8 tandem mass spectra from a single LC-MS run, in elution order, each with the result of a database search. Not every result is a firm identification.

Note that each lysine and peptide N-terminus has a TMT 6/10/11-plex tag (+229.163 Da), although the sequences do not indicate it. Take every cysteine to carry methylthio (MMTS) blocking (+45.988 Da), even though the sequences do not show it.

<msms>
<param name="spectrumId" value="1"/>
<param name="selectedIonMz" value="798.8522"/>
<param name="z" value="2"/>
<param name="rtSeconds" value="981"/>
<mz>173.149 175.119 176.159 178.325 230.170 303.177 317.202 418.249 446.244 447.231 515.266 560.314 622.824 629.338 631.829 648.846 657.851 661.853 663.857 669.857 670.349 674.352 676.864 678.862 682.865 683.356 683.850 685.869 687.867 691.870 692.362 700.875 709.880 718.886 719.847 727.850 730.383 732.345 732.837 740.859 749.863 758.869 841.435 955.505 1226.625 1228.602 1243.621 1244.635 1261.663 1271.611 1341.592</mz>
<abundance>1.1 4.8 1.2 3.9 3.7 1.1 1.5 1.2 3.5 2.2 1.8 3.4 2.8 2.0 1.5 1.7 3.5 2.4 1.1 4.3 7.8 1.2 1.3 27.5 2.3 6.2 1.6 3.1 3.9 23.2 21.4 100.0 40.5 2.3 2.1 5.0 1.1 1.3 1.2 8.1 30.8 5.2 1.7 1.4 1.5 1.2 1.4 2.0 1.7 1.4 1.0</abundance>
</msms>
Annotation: y1 at 175.119, y2 at 303.177, y4 at 447.231, y5 at 560.314, b1 at 317.202, b2 at 446.244, y6-H3PO4 at 629.338, y7-H3PO4 at 730.383, b3-H3PO4 at 515.266, a2 at 418.249, precursor-H3PO4++ at 749.863, intact tag at 230.170
Sequence: SES(+79.97)RTS(+79.97)LGSQR (favoured); or SES(+79.97)RT(+79.97)SLGSQR (outside chance)
The doubt is over which residue is modified.

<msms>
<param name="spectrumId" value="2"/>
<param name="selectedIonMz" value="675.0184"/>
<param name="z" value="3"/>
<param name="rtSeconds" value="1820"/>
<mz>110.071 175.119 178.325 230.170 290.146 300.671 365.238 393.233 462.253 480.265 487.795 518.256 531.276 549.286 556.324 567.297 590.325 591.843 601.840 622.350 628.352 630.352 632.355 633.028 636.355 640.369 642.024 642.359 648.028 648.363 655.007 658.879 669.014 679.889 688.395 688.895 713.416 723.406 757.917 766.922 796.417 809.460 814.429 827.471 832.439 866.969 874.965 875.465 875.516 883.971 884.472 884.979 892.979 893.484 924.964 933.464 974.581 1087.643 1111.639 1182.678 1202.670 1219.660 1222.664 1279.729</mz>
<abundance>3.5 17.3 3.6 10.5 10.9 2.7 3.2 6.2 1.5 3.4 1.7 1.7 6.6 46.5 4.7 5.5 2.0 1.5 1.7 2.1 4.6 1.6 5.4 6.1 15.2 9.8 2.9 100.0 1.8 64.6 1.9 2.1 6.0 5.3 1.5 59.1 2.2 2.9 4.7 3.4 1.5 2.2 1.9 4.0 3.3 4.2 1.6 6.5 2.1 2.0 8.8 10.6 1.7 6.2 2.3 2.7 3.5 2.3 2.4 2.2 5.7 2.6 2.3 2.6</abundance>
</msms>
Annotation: y1 at 175.119, y2 at 290.146, y4 at 518.256, y5 at 875.516, y6 at 974.581, y6++ at 487.795, y7 at 1111.639, y7++ at 556.324, y8 at 1182.678, y8++ at 591.843, y9 at 1279.729, y9++ at 640.369, y10++ at 688.895, b1 at 393.233, b2 at 480.265, b12++ at 924.964, y10-H2O++ at 679.889, y11-H3PO4++ at 723.406, y12-H3PO4++ at 766.922, b2-H2O at 462.253, b3-H3PO4 at 549.286, b6-H3PO4 at 814.429, a1 at 365.238, precursor-H3PO4+++ at 642.359, precursor-H2O+++ at 669.014, imm. H at 110.071, intact tag at 230.170
Sequence: YSS(+79.97)PPAHVKVEDR (secure)

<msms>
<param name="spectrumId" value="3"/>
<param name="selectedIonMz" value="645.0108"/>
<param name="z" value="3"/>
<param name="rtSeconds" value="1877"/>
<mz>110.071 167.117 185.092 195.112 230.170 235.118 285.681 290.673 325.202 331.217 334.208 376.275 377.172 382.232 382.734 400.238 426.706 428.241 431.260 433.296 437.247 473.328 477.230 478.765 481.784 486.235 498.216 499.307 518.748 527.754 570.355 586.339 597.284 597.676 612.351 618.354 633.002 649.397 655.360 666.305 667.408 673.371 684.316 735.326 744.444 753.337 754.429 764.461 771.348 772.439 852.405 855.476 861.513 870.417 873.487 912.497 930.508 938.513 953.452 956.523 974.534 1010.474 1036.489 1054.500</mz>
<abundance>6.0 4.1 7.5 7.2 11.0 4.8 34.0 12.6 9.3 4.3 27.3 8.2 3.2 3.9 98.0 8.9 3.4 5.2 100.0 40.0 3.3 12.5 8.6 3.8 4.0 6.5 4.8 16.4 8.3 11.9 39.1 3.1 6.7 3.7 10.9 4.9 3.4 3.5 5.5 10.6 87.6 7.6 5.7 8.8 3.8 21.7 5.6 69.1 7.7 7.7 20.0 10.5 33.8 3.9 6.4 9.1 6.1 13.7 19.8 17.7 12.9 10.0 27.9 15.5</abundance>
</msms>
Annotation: y1 at 376.275, y2 at 433.296, y3 at 570.355, y3++ at 285.681, y4 at 667.408, y4++ at 334.208, y5 at 764.461, y5++ at 382.734, y6 at 861.513, y6++ at 431.260, y7++ at 481.784, b1 at 331.217, b2 at 498.216, b3 at 597.284, b4 at 684.316, b5 at 771.348, b6 at 870.417, y4-H2O at 649.397, b2-H3PO4 at 400.238, b3-H3PO4 at 499.307, b4-H3PO4 at 586.339, b4-H2O at 666.305, b5-H3PO4 at 673.371, b5-H2O at 753.337, b6-H3PO4 at 772.439, b6-H2O at 852.405, b7-H3PO4 at 873.487, b7-H2O at 953.452, b8-H3PO4 at 974.534, b8-H2O at 1054.500, precursor-H3PO4+++ at 612.351, internal PP-CO at 167.117, internal PP at 195.112, internal PH at 235.118, imm. H at 110.071, intact tag at 230.170
Sequence: TS(+79.97)VSSVTTPPPHGK (probable); or T(+79.97)SVSSVTTPPPHGK (outside chance)
The doubt is over which residue is modified.

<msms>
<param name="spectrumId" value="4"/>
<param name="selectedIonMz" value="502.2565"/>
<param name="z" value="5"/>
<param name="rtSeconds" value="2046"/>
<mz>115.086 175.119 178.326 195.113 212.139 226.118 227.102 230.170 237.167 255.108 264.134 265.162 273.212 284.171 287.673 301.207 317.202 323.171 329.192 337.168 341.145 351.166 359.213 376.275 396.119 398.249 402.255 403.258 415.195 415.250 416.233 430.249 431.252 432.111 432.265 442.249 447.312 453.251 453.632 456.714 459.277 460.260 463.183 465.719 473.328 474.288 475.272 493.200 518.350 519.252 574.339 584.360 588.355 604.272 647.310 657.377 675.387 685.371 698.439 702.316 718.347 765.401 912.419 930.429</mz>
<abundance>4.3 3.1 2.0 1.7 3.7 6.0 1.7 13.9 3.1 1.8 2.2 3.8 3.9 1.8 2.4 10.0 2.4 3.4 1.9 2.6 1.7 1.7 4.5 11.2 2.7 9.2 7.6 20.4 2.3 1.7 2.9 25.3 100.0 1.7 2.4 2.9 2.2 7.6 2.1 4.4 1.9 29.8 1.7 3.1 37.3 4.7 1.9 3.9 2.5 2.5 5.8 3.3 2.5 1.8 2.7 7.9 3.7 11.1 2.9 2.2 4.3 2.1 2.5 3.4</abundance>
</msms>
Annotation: y1 at 376.275, y2 at 473.328, y2++ at 237.167, y4 at 698.439, y5++ at 398.249, b1 at 359.213, b2 at 460.260, b4 at 685.371, y3-NH3 at 584.360, b2-H2O at 442.249, b5-NH3 at 765.401, a2 at 432.265, a4 at 657.377, internal PAG at 226.118, internal PQP at 323.171, internal PEGG at 341.145, intact tag at 230.170
Sequence: ETPQPEGGPPS(+79.97)PAGTPPQPK (uncertain); or ETPQPEGGPPSPAGT(+79.97)PPQPK (uncertain)
The doubt is over which residue is modified.

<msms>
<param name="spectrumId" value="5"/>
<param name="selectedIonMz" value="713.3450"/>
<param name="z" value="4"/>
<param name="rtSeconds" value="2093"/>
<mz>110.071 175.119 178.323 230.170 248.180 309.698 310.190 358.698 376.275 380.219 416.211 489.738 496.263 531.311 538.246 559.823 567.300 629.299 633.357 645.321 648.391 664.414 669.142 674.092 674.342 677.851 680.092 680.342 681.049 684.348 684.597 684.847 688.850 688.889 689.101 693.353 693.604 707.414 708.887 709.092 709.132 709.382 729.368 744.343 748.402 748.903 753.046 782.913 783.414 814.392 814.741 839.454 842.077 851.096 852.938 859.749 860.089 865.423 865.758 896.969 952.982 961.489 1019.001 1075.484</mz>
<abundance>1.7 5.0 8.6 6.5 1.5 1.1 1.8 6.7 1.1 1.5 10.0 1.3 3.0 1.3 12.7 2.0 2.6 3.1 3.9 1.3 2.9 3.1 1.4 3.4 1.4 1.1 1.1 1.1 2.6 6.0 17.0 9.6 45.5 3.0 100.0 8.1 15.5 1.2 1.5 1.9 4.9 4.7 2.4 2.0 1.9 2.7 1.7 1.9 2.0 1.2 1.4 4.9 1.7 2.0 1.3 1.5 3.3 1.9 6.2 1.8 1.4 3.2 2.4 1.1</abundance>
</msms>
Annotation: y1 at 175.119, y4 at 496.263, y5 at 567.300, y7++ at 531.311, y8++ at 559.823, y9++ at 633.357, y11++ at 748.402, b5++ at 358.698, b6++ at 416.211, b8 at 1075.484, b8++ at 538.246, y12-H3PO4++ at 782.913, y13-H3PO4++ at 839.454, y14-H3PO4++ at 896.969, y15-H3PO4++ at 961.489, y16-H3PO4++ at 1019.001, b6-NH3 at 814.392, b10-H3PO4++ at 629.299, b12-H3PO4++ at 744.343, precursor-H3PO4++++ at 688.850, precursor-NH3++++ at 709.092, imm. H at 110.071, intact tag at 230.170, precursor-H3PO4++++ 13C at 689.101, y11++ 13C at 748.903, y12-H3PO4++ 13C at 783.414
Sequence: ASRGDDEDIS(+79.97)TEFGHKAPSHR (secure)

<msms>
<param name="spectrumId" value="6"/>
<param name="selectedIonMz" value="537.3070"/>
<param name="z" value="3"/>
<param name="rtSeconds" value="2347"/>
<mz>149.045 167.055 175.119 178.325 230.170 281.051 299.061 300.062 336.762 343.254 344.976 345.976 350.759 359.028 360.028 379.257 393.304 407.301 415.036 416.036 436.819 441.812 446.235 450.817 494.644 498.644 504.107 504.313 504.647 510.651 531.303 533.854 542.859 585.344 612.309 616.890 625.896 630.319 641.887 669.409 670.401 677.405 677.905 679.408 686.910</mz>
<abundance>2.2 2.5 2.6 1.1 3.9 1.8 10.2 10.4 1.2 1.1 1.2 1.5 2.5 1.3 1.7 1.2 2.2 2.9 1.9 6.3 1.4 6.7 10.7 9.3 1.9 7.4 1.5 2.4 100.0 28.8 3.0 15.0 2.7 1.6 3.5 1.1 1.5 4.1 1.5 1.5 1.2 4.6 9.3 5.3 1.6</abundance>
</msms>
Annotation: y1 at 175.119, y4 at 446.235, y6 at 630.319, b1 at 343.254, b2++ at 350.759, b3++ at 407.301, y6-H2O at 612.309, y9-H3PO4++ at 585.344, b4-H3PO4++ at 441.812, b6-H3PO4++ at 533.854, b8-H3PO4++ at 625.896, b9-H3PO4++ at 669.409, precursor-H3PO4+++ at 504.647, precursor-H2O+++ at 531.303, intact tag at 230.170
Sequence: LKLS(+79.97)PSPSSR (probable)

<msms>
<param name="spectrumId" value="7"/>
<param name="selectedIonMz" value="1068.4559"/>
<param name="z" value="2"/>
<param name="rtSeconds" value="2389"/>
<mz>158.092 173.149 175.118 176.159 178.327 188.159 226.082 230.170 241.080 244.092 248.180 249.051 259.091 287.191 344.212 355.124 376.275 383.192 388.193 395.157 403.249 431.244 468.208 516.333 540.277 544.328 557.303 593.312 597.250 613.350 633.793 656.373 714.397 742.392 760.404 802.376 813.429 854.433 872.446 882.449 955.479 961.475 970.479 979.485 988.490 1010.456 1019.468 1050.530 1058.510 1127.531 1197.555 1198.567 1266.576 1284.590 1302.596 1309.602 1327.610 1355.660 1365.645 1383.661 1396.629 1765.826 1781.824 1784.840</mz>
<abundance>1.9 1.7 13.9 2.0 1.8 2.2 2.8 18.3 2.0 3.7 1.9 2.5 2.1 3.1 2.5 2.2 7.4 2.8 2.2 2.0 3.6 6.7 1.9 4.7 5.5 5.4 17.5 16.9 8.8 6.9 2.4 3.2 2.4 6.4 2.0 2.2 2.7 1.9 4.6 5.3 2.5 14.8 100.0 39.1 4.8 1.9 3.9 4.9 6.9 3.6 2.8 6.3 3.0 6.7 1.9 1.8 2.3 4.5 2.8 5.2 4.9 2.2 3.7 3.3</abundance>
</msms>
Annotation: y1 at 175.118, y5 at 557.303, y6 at 656.373, y8 at 872.446, y10 at 1058.510, b1 at 287.191, b2 at 344.212, b3 at 431.244, b4 at 544.328, y1-NH3 at 158.092, y5-NH3 at 540.277, y8-H2O at 854.433, y11-H3PO4 at 1127.531, y12-H3PO4 at 1198.567, y13-H3PO4 at 1327.610, b5-H3PO4 at 613.350, b6-H3PO4 at 742.392, b7-H3PO4 at 813.429, a3 at 403.249, a4 at 516.333, precursor-H3PO4++ at 1019.468, internal PLGD at 383.192, intact tag at 230.170
Sequence: GGSIS(+79.97)EAS(+79.97)GEESVPLGDR (secure)

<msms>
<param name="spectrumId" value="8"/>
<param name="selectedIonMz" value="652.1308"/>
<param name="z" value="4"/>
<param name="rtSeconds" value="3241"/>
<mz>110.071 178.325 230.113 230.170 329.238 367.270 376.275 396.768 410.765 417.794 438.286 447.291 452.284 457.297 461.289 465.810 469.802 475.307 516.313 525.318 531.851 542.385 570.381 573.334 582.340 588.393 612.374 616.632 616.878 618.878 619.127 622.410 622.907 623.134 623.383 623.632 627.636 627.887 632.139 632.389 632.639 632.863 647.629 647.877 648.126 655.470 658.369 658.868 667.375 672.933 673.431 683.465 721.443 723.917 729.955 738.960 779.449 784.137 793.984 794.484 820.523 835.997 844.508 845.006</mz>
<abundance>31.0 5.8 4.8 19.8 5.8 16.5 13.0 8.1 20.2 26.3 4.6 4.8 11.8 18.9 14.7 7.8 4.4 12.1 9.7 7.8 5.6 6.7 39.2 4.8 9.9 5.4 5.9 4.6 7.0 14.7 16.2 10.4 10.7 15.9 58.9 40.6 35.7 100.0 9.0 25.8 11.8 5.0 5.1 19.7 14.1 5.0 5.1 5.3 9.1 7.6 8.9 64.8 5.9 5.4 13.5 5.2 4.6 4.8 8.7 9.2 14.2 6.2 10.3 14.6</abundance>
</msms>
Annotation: y1 at 376.275, y2++ at 367.270, y3++ at 417.794, b1 at 329.238, b2 at 457.297, b3 at 570.381, b4 at 683.465, b5 at 820.523, b5++ at 410.765, b6++ at 461.289, b7++ at 525.318, b8++ at 582.340, b9++ at 632.863, y4-H2O++ at 465.810, y7-H3PO4++ at 622.410, y8-H3PO4++ at 672.933, y9-H3PO4++ at 729.955, y10-H3PO4++ at 793.984, y11-H3PO4++ at 844.508, b6-H2O++ at 452.284, b7-H2O++ at 516.313, b8-H2O++ at 573.334, b10-H3PO4++ at 667.375, b11-H3PO4++ at 723.917, a3 at 542.385, a4 at 655.470, precursor-H3PO4++++ at 627.636, precursor-H2O++++ at 647.629, precursor-NH3++++ at 647.877, internal TQ at 230.113, imm. H at 110.071, intact tag at 230.170, y7-H3PO4++ 13C at 622.907, precursor-H3PO4++++ 13C at 627.887, precursor-NH3++++ 13C at 648.126, y8-H3PO4++ 13C at 673.431, y10-H3PO4++ 13C at 794.484, y11-H3PO4++ 13C at 845.006
Sequence: VQLLHTQNTS(+79.97)LINTKK (probable)

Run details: The sample was sourced from Mus musculus. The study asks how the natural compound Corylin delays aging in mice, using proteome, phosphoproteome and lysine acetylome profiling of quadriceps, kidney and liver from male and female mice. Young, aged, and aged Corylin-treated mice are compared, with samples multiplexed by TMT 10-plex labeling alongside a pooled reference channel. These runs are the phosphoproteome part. Sample details: strain: C57BL/6J; material: quadriceps muscle; extract: TiO2 phosphopeptide enrichment (acetyl-lysine flow-through); sex: female; mixed groups: young, aged, aged + Corylin, pooled reference. Protease for the digest: trypsin. Run on Orbitrap Fusion Lumos.